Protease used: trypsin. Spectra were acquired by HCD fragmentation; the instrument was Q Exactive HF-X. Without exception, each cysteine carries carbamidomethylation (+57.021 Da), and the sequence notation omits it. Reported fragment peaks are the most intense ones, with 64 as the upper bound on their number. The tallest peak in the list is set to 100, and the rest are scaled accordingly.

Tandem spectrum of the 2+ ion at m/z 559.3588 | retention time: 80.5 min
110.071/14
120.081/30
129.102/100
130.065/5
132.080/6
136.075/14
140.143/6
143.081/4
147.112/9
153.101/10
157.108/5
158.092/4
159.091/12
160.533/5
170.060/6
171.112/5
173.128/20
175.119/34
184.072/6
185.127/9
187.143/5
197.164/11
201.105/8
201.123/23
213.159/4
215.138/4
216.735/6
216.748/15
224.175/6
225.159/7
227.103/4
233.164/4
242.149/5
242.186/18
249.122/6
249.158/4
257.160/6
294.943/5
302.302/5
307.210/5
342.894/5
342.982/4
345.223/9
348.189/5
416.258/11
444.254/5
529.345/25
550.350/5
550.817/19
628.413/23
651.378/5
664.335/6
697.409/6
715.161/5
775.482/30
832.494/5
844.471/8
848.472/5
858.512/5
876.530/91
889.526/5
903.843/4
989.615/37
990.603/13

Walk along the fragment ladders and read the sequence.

Neutral precursor mass: 1116.703 Da, from m/z 559.3588 at charge 2+.

With water plus a proton (19.018) as the starting point, the y ladder from the C-terminus reads:
y1 175.119: +156.101 = R
y3 345.223: +170.104 = a gap (could be A + V, or G + L/I, in either order)
y4 416.258: +71.035 = A
y5 529.345: +113.087 = L/I
y6 628.413: +99.068 = V
y7 775.482: +147.069 = F
y8 876.530: +101.048 = T
y9 989.615: +113.085 = L/I
MH+ - last y ion: 128.10 = K

Sequence with mass gaps: KLTFVLA<170.104>R. L stands for leucine or isoleucine, which have the same mass.

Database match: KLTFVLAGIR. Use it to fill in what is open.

170.104 Da is GI, whose residues add up to 170.106.
The whole peptide comes to 1116.702 Da, against 1116.703 measured.

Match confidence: high
Fragment matches:
ion	m/z
y8	876.530
y9	989.615
y1	175.119
y7	775.482
immonium F	120.081
y5	529.345
y6	628.413
b2	242.186
y4	416.258
internal LA	185.127
y3	345.223
b2-NH3	225.159
b2-H2O	224.175
internal TF	249.122
y8-H2O	858.512
p-H2O++	550.350
internal GI	171.112
internal LT-CO	187.143
y1-H2O	157.108
internal TFV	348.189
internal LAG	242.149
y1-NH3	158.092
internal VL	213.159
internal LT	215.138